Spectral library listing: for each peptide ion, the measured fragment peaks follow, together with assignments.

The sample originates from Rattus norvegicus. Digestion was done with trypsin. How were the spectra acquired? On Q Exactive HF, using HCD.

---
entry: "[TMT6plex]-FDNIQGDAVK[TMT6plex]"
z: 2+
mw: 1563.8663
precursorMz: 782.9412
moz: [101.071, 107.967, 110.072, 120.081, 136.076, 138.055, 173.150, 175.119, 175.156, 176.160, 203.103, 204.087, 217.411, 217.431, 230.171, 248.181, 304.302, 343.254, 349.244, 376.276, 377.234, 475.345, 492.266, 546.383, 576.833, 577.336, 606.310, 622.799, 626.867, 627.863, 661.408, 673.448, 684.385, 691.404, 718.432, 719.411, 726.432, 732.933, 750.915, 773.943, 774.430, 788.472, 791.448, 829.468, 839.975, 846.490, 847.464, 848.457, 855.970, 856.477, 920.482, 989.493, 1019.502, 1073.624, 1088.575, 1090.534, 1097.656, 1188.649, 1189.617, 1198.726, 1335.707, 1406.746, 1407.757, 1409.758]
intensity: [8, 11, 17, 20, 16, 7, 7, 9, 7, 8, 14, 8, 9, 8, 100, 33, 7, 6, 6, 82, 16, 16, 57, 73, 11, 59, 24, 6, 9, 15, 7, 47, 11, 15, 24, 31, 7, 14, 7, 12, 32, 10, 10, 9, 23, 20, 21, 8, 6, 9, 10, 8, 52, 21, 7, 14, 10, 10, 21, 7, 8, 15, 41, 33]
assignment: ["imm Q", null, null, "imm F", null, null, null, null, null, null, null, null, null, null, "whole tag", null, null, null, "a1+", "y1+", null, "y2+", "b2+", "y3+", null, null, "b3+", null, null, null, "y4+", null, null, null, "y5+", null, null, null, null, "prec-H2O++", "prec-NH3++", null, null, "y6-NH3+", null, "y6+", null, null, null, null, null, null, "b7+", "y8+", null, "b8+", null, "y9+", "b9+", null, null, null, null, null]
How sure: 0.99